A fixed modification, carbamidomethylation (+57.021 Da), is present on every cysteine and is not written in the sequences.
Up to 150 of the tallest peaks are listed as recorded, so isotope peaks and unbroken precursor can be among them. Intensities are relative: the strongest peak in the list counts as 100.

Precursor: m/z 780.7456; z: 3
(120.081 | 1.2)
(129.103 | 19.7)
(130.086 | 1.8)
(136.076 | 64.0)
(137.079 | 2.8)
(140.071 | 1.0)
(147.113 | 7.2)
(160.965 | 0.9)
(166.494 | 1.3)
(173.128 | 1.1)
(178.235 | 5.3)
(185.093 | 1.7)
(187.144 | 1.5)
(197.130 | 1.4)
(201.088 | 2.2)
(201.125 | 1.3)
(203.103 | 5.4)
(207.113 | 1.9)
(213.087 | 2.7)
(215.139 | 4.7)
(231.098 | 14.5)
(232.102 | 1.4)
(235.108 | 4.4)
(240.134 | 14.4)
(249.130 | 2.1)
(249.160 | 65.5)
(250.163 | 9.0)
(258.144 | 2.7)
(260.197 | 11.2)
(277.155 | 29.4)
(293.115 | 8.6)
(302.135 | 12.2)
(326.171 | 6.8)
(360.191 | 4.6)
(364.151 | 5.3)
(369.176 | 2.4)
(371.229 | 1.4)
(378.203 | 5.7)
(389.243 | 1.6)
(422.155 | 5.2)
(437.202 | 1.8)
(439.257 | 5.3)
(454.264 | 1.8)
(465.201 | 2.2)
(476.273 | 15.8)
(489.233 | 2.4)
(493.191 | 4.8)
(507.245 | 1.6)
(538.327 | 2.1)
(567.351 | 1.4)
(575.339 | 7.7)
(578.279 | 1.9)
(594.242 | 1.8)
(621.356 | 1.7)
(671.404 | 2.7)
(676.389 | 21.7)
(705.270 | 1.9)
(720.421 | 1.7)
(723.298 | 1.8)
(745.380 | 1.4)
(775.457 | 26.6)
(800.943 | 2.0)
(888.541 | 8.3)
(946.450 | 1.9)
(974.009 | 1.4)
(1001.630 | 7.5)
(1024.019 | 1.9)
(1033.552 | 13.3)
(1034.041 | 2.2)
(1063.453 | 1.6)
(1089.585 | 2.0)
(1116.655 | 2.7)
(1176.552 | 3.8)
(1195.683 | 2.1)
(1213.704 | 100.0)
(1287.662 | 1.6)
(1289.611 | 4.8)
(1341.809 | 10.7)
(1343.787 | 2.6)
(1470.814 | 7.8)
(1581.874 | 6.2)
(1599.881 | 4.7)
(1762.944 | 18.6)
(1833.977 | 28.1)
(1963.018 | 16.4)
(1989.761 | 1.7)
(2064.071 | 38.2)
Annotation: 147.11: y1, 260.20: y2, 389.24: y3, 476.27: y4, 575.34: y5, 676.39: y6, 775.46: y7, 888.54: y8, 1001.63: y9, 1116.66: y10, 1213.70: y11, 1341.81: y12, 671.40: y12²⁺, 1599.88: y14, 1762.94: y15, 1833.98: y16, 1963.02: y17, 2064.07: y18, 277.16: b2, 378.20: b3, 507.25: b4, 578.28: b5, 129.10: y1-H2O, 130.09: y1-NH3, 371.23: y3-H2O, 1195.68: y11-H2O, 1581.87: y14-H2O, 1024.02: y18-NH3²⁺, 360.19: b3-H2O, 489.23: b4-H2O, 249.16: a2, 173.13: int(VT-CO), 185.09: int(PD-CO), 187.14: int(LT-CO), 197.13: int(LT-H2O), 201.09: int(EA), 201.13: int(VT), 203.10: int(TE-CO), 207.11: int(AY-CO), 213.09: int(PD), 215.14: int(LT), 231.10: int(TE), 235.11: int(AY), 240.13: int(EK-H2O), 258.14: int(EK), 293.12: int(YE), 302.14: int(TEA), 326.17: int(PDL), 364.15: int(EAY), 422.16: int(YEE), 439.26: int(PDLI), 454.26: int(KPDL), 465.20: int(TEAY), 493.19: int(EAYE), 538.33: int(PDLIV), 136.08: Imm-Y, 137.08: Imm-Y iso1, 232.10: int(TE) iso1, 250.16: a2 iso1
Rank 1: YLTEAYEEKPDLIVTVSELK
Confidence in the match: 99%
Next best: none found
Theoretical neutral mass: 2339.2148 Da; Cleavages seen: 17 of 19; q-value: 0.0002; From protein: alpha-1,2-Mannosidase (LOC113495555, A0A7E5VP90); Position in protein: 723-742

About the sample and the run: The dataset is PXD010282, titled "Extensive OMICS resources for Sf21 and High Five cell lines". Species listed for the study: Spodoptera frugiperda and Trichoplusia ni. The sample: strain: High Five; material: cells; extract: tryptic peptides, high pH reversed-phase prefractionated; method: MaxQuant Andromeda peak list, HCD FTMS. enzyme=trypsin. Fragments with a clear isotope pattern were recalculated as singly charged ions.